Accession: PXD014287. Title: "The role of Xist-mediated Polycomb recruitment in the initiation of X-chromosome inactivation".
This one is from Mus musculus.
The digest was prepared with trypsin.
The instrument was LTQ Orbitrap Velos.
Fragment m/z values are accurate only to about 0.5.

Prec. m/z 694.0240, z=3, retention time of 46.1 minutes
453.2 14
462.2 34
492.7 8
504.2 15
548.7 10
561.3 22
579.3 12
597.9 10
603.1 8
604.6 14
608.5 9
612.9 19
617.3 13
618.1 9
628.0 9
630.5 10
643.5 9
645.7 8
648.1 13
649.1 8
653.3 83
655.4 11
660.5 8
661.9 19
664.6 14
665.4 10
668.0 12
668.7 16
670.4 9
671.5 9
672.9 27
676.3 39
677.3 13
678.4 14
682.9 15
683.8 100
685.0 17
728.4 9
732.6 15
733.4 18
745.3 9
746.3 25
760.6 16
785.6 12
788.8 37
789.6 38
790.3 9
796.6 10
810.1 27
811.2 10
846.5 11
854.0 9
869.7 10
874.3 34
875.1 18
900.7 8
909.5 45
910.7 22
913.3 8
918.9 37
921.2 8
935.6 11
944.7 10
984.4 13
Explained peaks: y4 at 462.2, b5 at 504.2, y9++ at 548.7, y5 at 561.3, b6 at 617.3, b12++ at 630.5, y13++ at 732.6, b7 at 745.3, b14++ at 760.6, y14++ at 788.8, b15++ at 810.1, y16++ at 874.3, y17++ at 909.5, b9 at 913.3, b10 at 984.4
Putative peptide: DM(ox)AGLLKPAAC(pam)TM(ox)LVSSLR
ID confidence: very high
Modified residues: oxidation on M2, propionamide on C11 and oxidation on M13
Theoretical neutral mass: 2079.0527 Da
Share of listed intensity explained: 27%
Precursor neutral mass: 2079.050 Da
Residues whose order the peaks leave open: D1-M2, G4-L5, P8-A9, C11-T12, M13-L14, S16-R19